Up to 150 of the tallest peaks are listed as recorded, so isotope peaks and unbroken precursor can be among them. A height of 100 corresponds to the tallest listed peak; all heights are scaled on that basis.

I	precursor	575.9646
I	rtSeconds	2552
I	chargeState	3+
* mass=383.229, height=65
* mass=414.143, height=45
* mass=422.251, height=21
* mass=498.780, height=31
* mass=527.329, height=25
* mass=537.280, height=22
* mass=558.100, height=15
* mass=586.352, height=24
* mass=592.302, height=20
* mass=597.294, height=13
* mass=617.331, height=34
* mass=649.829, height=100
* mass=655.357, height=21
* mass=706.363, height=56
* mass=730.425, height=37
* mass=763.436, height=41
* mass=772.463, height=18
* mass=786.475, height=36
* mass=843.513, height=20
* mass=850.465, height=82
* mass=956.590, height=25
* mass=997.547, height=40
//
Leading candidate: SNLIDDAFSILDKM(+15.99)K (confidence 0.99)
Mods: oxidation on M14; Molecular formula: C75H124N18O26S; Calculated mass: 1724.8655 Da; Mass error: +3.8 ppm; Species: Arabidopsis thaliana; Order taken from the database: S1-L3, D6-A7, K13-K15
Fragment assignments:
y3 422.251
y4 537.280
y10^2+ 592.302
y11^2+ 649.829
y12^2+ 706.363
y6 763.436
y7-CH4SO 786.475
y7 850.465
y8 997.547

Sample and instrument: This one is from Arabidopsis thaliana. Sample conditions: material: rosette leaf, StrepTactin affinity eluate. Protein cleavage by trypsin. The instrument was Q Exactive.